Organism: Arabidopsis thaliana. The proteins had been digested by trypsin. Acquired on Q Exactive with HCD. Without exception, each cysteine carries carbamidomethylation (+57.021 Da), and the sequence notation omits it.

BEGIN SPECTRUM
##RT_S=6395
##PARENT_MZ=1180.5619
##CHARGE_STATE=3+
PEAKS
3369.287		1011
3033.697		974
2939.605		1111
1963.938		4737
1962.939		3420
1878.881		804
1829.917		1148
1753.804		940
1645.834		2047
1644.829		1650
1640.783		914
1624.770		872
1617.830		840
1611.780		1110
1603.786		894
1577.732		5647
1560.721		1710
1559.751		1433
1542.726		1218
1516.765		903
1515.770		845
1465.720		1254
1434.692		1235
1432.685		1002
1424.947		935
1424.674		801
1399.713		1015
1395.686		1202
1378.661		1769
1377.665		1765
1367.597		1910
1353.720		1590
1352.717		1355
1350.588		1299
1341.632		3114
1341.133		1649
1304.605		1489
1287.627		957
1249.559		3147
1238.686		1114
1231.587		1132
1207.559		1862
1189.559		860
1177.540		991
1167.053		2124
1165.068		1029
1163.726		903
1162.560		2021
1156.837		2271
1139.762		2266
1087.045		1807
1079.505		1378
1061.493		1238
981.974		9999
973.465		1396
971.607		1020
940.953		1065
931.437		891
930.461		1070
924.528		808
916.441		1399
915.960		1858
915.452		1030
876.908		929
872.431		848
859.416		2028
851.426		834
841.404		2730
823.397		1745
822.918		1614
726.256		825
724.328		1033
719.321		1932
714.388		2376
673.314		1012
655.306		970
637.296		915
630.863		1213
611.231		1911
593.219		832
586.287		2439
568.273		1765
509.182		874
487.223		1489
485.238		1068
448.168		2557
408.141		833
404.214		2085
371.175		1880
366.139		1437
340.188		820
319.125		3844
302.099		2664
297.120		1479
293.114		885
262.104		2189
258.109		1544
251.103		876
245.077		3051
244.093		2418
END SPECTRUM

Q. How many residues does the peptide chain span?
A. Number of residues: 31.

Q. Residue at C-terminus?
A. D, that is, aspartate.

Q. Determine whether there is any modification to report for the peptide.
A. Yes, the peptide is modified: oxidation on M18.

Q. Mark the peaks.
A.
* 244.093 = y2-H2O+
* 245.077 = y2-NH3+
* 258.109 = b2+
* 262.104 = y2+
* 293.114 = internal YE
* 302.099 = y3-NH3+
* 319.125 = y3+
* 340.188 = internal PIE
* 371.175 = internal CPI
* 408.141 = internal DYE
* 448.168 = y4+
* 485.238 = b4+
* 487.223 = internal PIEM[+15.9949]
* 509.182 = internal GYQC
* 568.273 = b5-H2O+
* 586.287 = b5+
* 593.219 = y5-H2O+
* 611.231 = y5+
* 655.306 = b6-H2O+
* 673.314 = b6+
* 714.388 = internal PIEM[+15.9949]VK
* 726.256 = y6+
* 841.404 = b8-H2O+
* 859.416 = b8+
* 876.908 = y15++
* 916.441 = b9+
* 973.465 = y17-NH3++
* 981.974 = y17++
* 1061.493 = b10-H2O+
* 1079.505 = b10+
* 1087.045 = y19++
* 1167.053 = y20++
* 1189.559 = b11-H2O+
* 1207.559 = b11+
* 1249.559 = y11+
* 1341.133 = y23++
* 1341.632 = y23++ 13C
* 1367.597 = b12+
* 1377.665 = y12+
* 1378.661 = y12+ 13C
* 1560.721 = b14-NH3+
* 1577.732 = b14+
* 1962.939 = y17+
* 1963.938 = y17+ 13C

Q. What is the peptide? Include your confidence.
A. EQLNTSSVGYQCPIPIEM[+15.9949]VKPLAEIDYEGQD
Conf.: 0.99

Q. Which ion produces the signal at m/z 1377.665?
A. m/z 1377.665 is due to y12+, that is, the last 12 residues (KPLAEIDYEGQD), charge 1+.

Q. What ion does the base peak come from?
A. The m/z 981.974 peak is y17++, meaning the last 17 residues (PIEMVKPLAEIDYEGQD), charge 2+.

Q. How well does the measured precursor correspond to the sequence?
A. Against the calculated m/z of 1180.5567, the error is +4.4 ppm.

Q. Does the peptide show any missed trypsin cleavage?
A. None present.